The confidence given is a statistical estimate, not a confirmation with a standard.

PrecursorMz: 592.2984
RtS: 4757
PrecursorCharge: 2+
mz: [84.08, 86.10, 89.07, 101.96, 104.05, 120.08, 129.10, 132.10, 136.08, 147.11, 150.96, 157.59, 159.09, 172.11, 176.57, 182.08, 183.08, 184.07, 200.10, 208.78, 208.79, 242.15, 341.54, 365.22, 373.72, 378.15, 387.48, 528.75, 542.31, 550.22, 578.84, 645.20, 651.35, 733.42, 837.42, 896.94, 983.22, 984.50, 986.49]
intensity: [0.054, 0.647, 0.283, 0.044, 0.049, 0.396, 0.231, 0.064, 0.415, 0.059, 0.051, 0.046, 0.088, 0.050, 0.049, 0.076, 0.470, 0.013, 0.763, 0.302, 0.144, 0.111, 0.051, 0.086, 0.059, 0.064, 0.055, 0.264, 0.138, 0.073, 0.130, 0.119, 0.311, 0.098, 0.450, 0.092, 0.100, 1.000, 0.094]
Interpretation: AQFWNATFAK
Probability correct: 99%
Lower-ranked matches: -
Mods: none
Precursor error: +0.0 ppm
Cleavages seen: 5 of 9
Neutral mass: 1182.582 Da
Order not fixed by the main ion series: A1-Q2, N5-T7, F8-A9
Fragment ions: 984.50 y_8 | 200.10 b_2 | 183.08 b_2-17 | 837.42 y_7 | 120.08 Imm-F | 651.35 y_6 | 129.10 y_1-18 | 159.09 Imm-W | 365.22 y_3 | 147.11 y_1 | 84.08 Imm-K-17 | 172.11 a_2

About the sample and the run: Sample species: Homo sapiens. Experimental condition: material: ovarian tumor tissue; clinical group: high-grade serous ovarian carcinoma; extract: MHC class I immunoprecipitated peptides (W6/32). Protease: none. Instrument of acquisition: Q Exactive HF.